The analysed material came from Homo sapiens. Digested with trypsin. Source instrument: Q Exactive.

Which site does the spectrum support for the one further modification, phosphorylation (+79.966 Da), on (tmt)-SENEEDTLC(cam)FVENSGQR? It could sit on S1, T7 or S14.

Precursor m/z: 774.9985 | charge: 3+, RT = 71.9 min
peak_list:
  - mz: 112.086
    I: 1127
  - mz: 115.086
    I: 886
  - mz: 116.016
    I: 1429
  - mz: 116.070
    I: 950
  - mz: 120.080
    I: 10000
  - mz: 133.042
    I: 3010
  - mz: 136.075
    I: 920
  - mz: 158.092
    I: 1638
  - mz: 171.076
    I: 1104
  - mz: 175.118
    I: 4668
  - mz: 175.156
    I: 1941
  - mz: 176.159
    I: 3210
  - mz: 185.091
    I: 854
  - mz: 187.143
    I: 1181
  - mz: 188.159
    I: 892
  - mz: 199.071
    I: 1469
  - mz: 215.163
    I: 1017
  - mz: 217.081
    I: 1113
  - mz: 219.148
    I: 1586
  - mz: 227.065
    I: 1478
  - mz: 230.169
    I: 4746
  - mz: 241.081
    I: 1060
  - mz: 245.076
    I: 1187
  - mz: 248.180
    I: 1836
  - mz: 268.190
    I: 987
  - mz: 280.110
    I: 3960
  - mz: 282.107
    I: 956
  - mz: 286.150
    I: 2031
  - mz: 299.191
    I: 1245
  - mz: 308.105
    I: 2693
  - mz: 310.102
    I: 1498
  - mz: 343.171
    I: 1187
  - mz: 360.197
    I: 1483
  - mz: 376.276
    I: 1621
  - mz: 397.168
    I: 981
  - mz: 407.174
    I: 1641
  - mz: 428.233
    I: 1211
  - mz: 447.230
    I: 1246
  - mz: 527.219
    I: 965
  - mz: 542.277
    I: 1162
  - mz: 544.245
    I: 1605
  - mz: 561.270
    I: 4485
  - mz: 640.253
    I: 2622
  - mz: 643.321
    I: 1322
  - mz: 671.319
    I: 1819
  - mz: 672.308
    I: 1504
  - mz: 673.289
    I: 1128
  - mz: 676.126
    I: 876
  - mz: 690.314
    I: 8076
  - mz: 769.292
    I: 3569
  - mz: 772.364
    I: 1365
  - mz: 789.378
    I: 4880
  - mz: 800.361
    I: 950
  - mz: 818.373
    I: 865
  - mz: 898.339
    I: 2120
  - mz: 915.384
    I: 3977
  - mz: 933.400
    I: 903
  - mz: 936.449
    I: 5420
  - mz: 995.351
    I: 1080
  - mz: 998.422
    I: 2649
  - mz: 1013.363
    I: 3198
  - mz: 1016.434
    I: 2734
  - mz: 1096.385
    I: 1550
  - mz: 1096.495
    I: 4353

Modification site S1, peptide (tmt)-S(ph)ENEEDTLC(cam)FVENSGQR. Ion(s) b3 at 640.253, b4 at 769.292 and b6 at 1013.363: match for S1, no match for T7. The fragment evidence, y6 at 690.314, y7 at 789.378 and y8 at 936.449, agrees with S1 but not with S14.

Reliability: very strong
Labelled peaks: 120.08 (immonium F); 690.31 (y6); 936.45 (y8); 789.38 (y7); 230.17 (tag ion); 175.12 (y1); 561.27 (y5); 1096.50 (y9); 915.38 (b6-98); 280.11 (C(cam)F-28 internal); 769.29 (b4); 1013.36 (b6); 133.04 (immonium C(cam)); 1016.43 (b7-98); 308.11 (C(cam)F internal); 640.25 (b3); 898.34 (b5); 286.15 (y2-17); 671.32 (b4-98); 407.17 (C(cam)FV internal); 158.09 (y1-17); 544.25 (y5-17); 1096.39 (b7-18); 672.31 (y6-18); 360.20 (y3); 227.07 (ED-18 internal); 199.07 (DT-18 internal); 772.36 (y7-17); 447.23 (y4); 428.23 (b2-98); 343.17 (y3-17); 245.08 (ED internal); 542.28 (b3-98); 673.29 (y6-17); 112.09 (immonium R-17); 217.08 (DT internal); 995.35 (b6-18); 397.17 (b1); 800.36 (b5-98)